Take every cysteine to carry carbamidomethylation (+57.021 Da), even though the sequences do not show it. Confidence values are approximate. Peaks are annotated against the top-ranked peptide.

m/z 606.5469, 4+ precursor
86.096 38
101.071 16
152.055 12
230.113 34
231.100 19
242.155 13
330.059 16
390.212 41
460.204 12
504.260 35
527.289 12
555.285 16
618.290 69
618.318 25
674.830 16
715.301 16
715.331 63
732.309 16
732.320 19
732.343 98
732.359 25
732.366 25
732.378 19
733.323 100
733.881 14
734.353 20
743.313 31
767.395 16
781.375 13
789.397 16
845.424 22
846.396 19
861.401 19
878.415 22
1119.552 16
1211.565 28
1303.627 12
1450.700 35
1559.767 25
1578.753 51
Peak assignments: 390.212 y3; 504.260 y4; 618.290 y5; 732.343 y6; 845.424 y7; 734.353 y12++; 230.113 b2; 1450.700 b12; 1578.753 b13; 555.285 b5-NH3; 781.375 b13-NH3++; 86.096 immonium L/I; 101.071 immonium Q
Assignment: TQTQLQQQHLEN(+0.98)QINNNSQR
How sure: very weak, 25%
Competing matches: TQTQLQQQHLENQIN(+0.98)NNSQR [very weak, 20%]; TQTQ(+0.98)LQQQHLENQINNNSQR [very weak, 10%]; TQ(+0.98)TQLQQQHLENQINNNSQR [very weak, 10%]
The peaks do not settle the modification site.
Observed mass: 2422.158 Da

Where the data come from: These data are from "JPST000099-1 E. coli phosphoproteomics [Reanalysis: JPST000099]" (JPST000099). Origin (species): Escherichia coli. Sample details: extract: phosphopeptide enrichment. The peptides come from proteins digested with trypsin. The mass spectrometer used for acquisition was TripleTOF 5600.